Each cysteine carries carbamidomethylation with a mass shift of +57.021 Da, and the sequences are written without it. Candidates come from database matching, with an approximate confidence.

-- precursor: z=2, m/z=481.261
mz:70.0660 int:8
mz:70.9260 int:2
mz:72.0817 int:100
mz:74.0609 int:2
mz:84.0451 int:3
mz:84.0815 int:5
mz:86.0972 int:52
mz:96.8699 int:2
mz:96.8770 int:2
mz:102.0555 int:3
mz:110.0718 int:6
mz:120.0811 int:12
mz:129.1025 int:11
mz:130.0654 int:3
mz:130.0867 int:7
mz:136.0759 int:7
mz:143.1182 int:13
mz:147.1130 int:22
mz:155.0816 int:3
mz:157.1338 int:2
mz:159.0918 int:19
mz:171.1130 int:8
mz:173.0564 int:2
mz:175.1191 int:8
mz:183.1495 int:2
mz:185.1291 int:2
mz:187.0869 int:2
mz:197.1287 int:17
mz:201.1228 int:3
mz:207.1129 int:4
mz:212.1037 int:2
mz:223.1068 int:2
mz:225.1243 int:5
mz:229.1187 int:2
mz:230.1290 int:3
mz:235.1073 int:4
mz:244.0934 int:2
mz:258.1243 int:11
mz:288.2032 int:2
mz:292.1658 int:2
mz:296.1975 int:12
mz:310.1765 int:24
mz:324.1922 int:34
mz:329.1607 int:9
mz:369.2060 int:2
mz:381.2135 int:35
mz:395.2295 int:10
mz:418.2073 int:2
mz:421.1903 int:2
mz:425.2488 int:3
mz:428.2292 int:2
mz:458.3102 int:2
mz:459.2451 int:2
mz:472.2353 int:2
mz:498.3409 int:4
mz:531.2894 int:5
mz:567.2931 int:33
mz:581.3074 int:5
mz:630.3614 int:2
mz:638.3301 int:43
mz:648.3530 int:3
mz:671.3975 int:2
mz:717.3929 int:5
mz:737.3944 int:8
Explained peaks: 147.1130 [y1 +K]; 310.1765 [y2 +Y]; 381.2135 [y3 +A]; 567.2931 [y4 +W]; 638.3301 [y5 +A]; 737.3944 [y6 +V]; 369.2060 [y6(2+)]; 225.1243 [b2 +(-17.03)-QL]; 324.1922 [b3 +V]; 395.2295 [b4 +A]; 581.3074 [b5 +W]; 129.1025 [y1-H2O]; 130.0867 [y1-NH3]; 292.1658 [y2-H2O]; 207.1129 [b2-H2O]; 84.0451 [a1]; 197.1287 [a2]; 296.1975 [a3]; 143.1182 [internal VA-CO]; 171.1130 [internal VA]; 230.1290 [internal AW-CO]; 235.1073 [internal AY]; 258.1243 [internal AW]; 329.1607 [internal AWA]; 421.1903 [internal WAY]; 428.2292 [internal VAWA]; 72.0817 [imm V]; 84.0815 [imm K-NH3]; 86.0972 [imm L/I]; 136.0759 [imm Y]; 159.0918 [imm W]
Putative IDs:
#1 (-17.03)-QLVAWAYK (confidence 0.99)
Modifications: cyclisation to pyroglutamate on the N-terminus | Chemical formula: C48H68N10O11 | Monoisotopic mass: 960.5069 Da | Cleavages seen: 6 of 7 | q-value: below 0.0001 | Measured neutral mass: 960.507 Da | Order not fixed by the main ion series: Q1-L2

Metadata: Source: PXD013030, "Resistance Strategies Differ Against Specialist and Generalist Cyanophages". The peptides come from proteins digested with trypsin. Spectra were acquired by HCD fragmentation; the instrument was Q Exactive.